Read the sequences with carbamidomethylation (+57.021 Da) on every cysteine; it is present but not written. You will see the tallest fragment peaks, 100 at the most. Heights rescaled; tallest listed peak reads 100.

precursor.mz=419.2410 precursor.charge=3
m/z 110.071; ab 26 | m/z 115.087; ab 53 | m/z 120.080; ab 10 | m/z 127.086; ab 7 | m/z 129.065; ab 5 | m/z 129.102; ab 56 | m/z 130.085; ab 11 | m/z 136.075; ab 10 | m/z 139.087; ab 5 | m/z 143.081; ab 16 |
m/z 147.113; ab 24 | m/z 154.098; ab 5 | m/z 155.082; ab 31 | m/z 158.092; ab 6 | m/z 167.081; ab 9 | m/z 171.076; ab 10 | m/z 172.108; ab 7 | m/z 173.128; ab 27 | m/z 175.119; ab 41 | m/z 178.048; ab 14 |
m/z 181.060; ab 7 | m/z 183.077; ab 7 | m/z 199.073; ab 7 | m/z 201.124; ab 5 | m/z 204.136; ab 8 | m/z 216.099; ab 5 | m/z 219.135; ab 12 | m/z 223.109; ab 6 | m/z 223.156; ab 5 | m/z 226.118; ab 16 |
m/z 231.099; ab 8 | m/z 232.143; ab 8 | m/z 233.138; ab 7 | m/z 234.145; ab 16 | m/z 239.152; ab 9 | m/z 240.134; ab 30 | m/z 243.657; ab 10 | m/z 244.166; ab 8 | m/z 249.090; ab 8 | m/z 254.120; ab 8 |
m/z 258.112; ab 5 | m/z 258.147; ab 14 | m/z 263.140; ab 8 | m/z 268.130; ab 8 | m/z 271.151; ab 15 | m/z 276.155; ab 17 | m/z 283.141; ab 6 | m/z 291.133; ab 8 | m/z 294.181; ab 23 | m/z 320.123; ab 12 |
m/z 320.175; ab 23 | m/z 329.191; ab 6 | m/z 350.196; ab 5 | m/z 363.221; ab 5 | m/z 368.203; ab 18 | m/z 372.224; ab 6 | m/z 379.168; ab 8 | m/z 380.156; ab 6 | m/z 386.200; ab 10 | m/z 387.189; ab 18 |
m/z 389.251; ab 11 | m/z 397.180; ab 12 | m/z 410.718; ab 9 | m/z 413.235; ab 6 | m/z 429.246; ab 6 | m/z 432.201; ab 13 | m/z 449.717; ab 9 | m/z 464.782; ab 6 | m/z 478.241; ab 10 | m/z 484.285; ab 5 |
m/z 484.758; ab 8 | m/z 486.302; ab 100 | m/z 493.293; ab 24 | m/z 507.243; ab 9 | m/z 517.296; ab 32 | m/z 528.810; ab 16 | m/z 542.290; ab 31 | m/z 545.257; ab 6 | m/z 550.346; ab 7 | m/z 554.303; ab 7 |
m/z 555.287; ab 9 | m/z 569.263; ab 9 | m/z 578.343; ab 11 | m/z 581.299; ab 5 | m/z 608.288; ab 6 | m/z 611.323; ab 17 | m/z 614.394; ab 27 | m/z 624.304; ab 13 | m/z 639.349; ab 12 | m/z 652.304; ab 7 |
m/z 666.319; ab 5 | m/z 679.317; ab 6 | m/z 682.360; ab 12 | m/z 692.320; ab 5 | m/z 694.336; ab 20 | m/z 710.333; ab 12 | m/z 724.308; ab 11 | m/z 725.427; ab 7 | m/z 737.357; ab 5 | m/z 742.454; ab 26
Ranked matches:
1. QAAGSVQKPLTR | 99%
Monoisotopic mass: 1254.7044 Da
Precursor error: -2.6 ppm
Backbone bonds with an ion: 8 of 11
Taxon: Bos taurus
Marked peaks:
y1-NH3+: 158.09
a2+: 172.11
y1+: 175.12
b2-NH3+: 183.08
int(AGS): 216.10
y4++: 243.66
y6-NH3++: 363.22
y3-NH3+: 372.22
y3+: 389.25
b5-H2O+: 397.18
precursor-H2O+++: 413.24
y8++: 464.78
y9-H2O++: 484.29
y4+: 486.30
y9++: 493.29
y10++: 528.81
y5+: 614.39
b7-H2O+: 624.30
y6-NH3+: 725.43
y6+: 742.45

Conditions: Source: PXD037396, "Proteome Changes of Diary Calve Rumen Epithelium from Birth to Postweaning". The sample derives from Bos taurus. Conditions of this sample: strain: Holstein; material: rumen epithelium. Digestion of the proteins employed trypsin. Data were collected with HCD fragmentation on Q Exactive HF.